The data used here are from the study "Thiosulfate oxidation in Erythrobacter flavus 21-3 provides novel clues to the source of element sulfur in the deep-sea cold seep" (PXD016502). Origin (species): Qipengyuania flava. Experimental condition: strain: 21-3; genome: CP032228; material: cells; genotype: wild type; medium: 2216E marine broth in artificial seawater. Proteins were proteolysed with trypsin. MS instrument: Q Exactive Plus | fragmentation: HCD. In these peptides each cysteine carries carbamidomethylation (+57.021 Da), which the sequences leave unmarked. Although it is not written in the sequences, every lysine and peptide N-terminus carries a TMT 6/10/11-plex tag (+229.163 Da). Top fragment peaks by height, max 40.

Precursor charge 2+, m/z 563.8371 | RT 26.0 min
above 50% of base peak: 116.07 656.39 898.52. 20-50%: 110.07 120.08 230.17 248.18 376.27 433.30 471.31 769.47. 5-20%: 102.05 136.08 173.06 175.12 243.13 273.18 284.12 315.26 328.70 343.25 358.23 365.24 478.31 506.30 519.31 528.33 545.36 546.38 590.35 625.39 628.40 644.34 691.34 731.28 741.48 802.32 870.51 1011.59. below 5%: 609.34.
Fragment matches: 116.07: y(1); 343.25: b(1); 471.31: b(2); 528.33: b(3); 656.39: b(4); 769.47: b(5); 898.52: b(6); 1011.59: b(7); 315.26: a(1); 628.40: a(4); 741.48: a(5); 243.13: int. IE; 102.05: imm. E; 230.17: intact tag
First choice: LQGQIEIP
Confidence in the match: 0.99
Alternatives: none found
Elemental formula: C48[13C]4H88N11[15N]O15 | Theoretical neutral mass: 1125.6597 Da | Explained intensity: 55% | Bonds covered: 7 of 7 | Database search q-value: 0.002 | Neutral mass: 1125.660 Da